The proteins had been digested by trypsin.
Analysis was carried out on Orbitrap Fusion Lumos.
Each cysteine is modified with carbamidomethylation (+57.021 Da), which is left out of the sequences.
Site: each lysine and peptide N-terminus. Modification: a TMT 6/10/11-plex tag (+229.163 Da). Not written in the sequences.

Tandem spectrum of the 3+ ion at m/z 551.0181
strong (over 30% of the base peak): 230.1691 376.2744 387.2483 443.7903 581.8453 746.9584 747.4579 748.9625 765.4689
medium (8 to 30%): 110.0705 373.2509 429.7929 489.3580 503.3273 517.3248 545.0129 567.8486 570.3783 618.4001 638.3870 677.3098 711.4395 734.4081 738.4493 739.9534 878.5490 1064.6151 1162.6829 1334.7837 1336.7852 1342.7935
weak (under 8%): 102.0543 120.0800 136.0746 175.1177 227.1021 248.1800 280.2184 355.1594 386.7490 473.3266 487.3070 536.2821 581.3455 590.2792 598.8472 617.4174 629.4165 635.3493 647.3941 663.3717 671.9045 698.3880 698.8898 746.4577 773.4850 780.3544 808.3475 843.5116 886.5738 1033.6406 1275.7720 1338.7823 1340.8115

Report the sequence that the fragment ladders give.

The precursor at m/z 551.0181 with charge 3+ has a neutral mass of 1650.032 Da.

From a start of water plus a proton (19.018), the y ions read from the C-terminal end:
y1 376.2744: +357.2566 = K(+229.16)
y2 489.3580: +113.0836 = L/I
y3 618.4001: +129.0421 = E
y4 765.4689: +147.0688 = F
y5 878.5490: +113.0801 = L/I
y? 1064.6151: +186.0661 = a gap that fits W, or A + D, or E + G (order open)
Taking the last y ion from MH+ leaves 586.42 = K(+229.16) with the terminal +229.16

The b series is read from the N-terminus and starts from a proton (1.007):
b? 773.4850: +772.4777 = an unassigned stretch
b? 886.5738: +113.0888 = L/I
b? 1033.6406: +147.0668 = F
b? 1162.6829: +129.0423 = E
b? 1275.7720: +113.0891 = L/I
Step from the last b ion to MH+ less water: 357.26 = K(+229.16)

Combined: K[gap 186.0661]LFELK. These steps give only the mass of each gap. L stands for leucine or isoleucine, which have the same mass.

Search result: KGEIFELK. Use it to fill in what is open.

GE accounts for the 186.0661 gap (calc. 186.064).
Whole peptide: calculated 1650.032 Da, measured 1650.032.

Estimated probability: 0.99
Labelled peaks:
imm. E	102.0543
imm. F	120.0800
whole tag	230.1691
y1	376.2744
b3++	387.2483
b4++	443.7903
y2	489.3580
b5++	517.3248
p-H2O+++	545.0129
b6++	581.8453
y3	618.4001
b7++	638.3870
y4-H2O	747.4579
y4	765.4689
b3	773.4850
y5	878.5490
b4	886.5738
b5	1033.6406
y7	1064.6151
b6	1162.6829
b7	1275.7720